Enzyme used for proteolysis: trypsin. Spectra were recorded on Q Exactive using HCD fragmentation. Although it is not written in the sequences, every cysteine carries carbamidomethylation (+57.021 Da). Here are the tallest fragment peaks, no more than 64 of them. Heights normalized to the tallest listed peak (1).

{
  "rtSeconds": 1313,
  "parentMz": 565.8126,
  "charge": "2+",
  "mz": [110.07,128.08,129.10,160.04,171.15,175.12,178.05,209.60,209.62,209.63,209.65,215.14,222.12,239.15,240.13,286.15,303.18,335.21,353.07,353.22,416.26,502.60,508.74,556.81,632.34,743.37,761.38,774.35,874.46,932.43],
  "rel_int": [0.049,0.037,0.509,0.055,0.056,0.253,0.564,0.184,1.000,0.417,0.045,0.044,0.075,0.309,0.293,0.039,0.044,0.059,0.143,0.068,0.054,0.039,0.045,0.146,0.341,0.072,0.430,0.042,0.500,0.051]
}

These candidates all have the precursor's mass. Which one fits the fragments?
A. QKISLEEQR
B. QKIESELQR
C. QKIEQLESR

The peptide is QKIESELQR (B).

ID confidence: almost certain
Assigned peaks:
874.46,y7
761.38,y6
632.34,y5
239.15,b2-H2O
240.13,b2-NH3
175.12,y1
556.81,prec-H2O²⁺
743.37,y6-H2O
353.22,b3-NH3
416.26,y3
303.18,y2
286.15,y2-NH3